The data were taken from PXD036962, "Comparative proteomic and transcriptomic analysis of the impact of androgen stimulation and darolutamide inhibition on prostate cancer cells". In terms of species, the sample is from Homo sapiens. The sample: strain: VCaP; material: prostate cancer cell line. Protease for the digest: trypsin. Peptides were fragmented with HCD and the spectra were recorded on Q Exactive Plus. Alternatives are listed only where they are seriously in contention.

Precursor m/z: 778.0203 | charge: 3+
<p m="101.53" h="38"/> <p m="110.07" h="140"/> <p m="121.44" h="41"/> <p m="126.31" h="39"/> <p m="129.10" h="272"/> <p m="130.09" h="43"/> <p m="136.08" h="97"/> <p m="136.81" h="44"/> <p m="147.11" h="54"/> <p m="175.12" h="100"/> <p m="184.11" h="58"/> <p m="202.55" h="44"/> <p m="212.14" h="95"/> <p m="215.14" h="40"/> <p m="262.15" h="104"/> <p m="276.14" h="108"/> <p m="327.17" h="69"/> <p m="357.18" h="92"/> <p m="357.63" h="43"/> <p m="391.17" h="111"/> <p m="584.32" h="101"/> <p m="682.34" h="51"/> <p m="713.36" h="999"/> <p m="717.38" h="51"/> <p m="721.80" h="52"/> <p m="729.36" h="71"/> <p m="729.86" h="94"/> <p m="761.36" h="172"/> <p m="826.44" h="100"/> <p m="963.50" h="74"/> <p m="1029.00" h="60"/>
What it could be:
#1 M[Oxidation]KDFGSEPQM[Oxidation]ADHLPPQESR 90%
PTMs: oxidation on M1 and oxidation on M10
Calculated monoisotopic mass: 2331.0260 Da
Error: +5.6 ppm
Share of listed intensity explained: 67%
Cleavages seen: 8 of 19
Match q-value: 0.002
From protein: YLP motif-containing protein 1 (YLPM1, P49750)
Protein positions: 1476-1495
Species: Homo sapiens
Neutral mass: 2331.039 Da
Stretches of unproven order: M1-K2, F4-E7, P8-D12, P15-E18
Labelled peaks: 175.12 is y1 | 262.15 is y2 | 713.36 is y6 | 357.18 is y6²⁺ | 826.44 is y7 | 963.50 is y8 | 761.36 is y13²⁺ | 276.14 is b2 | 391.17 is b3 | 729.36 is y13-CH4SO²⁺ | 212.14 is b2-CH4SO | 327.17 is b3-CH4SO | 110.07 is Imm-H | 729.86 is y13-CH4SO²⁺+i